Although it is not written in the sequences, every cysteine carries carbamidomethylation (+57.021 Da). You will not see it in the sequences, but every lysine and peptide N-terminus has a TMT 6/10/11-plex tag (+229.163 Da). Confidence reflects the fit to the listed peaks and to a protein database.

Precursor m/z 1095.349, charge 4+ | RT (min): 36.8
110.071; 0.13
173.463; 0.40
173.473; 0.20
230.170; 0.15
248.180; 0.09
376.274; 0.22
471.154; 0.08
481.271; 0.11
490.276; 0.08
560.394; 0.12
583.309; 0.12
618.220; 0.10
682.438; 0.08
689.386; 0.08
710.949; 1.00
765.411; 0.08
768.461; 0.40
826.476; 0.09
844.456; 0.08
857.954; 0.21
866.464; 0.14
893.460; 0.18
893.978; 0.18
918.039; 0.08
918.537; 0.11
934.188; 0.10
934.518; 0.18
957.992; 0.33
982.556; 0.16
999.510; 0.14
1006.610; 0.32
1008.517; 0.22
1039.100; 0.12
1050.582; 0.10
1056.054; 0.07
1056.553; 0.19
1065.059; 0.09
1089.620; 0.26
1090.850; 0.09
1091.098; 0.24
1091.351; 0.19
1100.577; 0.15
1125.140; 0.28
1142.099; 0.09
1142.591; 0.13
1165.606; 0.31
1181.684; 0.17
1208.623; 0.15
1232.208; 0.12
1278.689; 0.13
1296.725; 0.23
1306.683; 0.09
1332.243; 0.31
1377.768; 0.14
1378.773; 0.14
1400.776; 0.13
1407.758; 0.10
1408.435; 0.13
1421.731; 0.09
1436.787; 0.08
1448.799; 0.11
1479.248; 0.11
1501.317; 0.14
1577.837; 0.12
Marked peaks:
110.07 immonium H
230.17 whole tag
376.27 y1
560.39 y3
682.44 y8(2+)
710.95 y9(2+)
765.41 b5
768.46 y10(2+)
857.95 b14(2+)
866.46 b6
918.04 y13(2+)
918.54 y13(2+) 13C
934.19 y22(3+)
934.52 y22(3+) 13C
957.99 b16(2+)
982.56 y14(2+)
999.51 b17-H2O(2+)
1006.61 y7
1008.52 b17(2+)
1039.10 y15(2+)
1050.58 b8
1056.05 b18-H2O(2+)
1056.55 b18-H2O(2+) 13C
1065.06 b18(2+)
1089.62 y16(2+)
1090.85 p-NH3(4+)
1091.10 p-NH3(4+) 13C
1091.35 p-NH3(4+) 13C2
1100.58 b19(2+)
1125.14 y17(2+)
1142.10 b20-H2O(2+)
1142.59 b20-H2O(2+) 13C
1165.61 b9
1181.68 y18(2+)
1232.21 y19(2+)
1278.69 b10
1296.73 y20(2+)
1332.24 y21(2+)
1377.77 b11
1378.77 b11 13C
1400.78 y22(2+)
1421.73 b25(2+)
1448.80 b12
1479.25 b26(2+)
1577.84 b13
First choice: GALMYTLADLVAEHAETLATIEALDN[Deamidated]GKPYSVALK via the M+1 peak (confidence 90%)
Modifications: deamidation on N26
Elemental formula: C189[13C]12H325N42[15N]3O60S
Cleavages seen: 23 of 34
Protein match: aldehyde dehydrogenase (NAD(+)) (CTHT_0024230, G0S5B6)
Protein positions: 83-117
Precursor neutral mass: 4377.367 Da (M+1 peak)
Order not fixed by the main ion series: G1-Y5, L7-A8, A23-D25, P29-V32, A33-L34

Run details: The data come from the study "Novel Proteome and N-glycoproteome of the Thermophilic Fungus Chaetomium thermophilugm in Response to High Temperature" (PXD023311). Sample source (organism): Thermochaetoides thermophila. Conditions of this sample: strain: CGMCC 3.17990; material: mycelium; medium: CCM medium; time: 3 days growth; temperature: 30, 50 and 55 °C mixed in one TMT set; fraction: 13. Proteins were subjected to digestion with trypsin. The spectra come from Q Exactive Plus, and fragmentation was by HCD.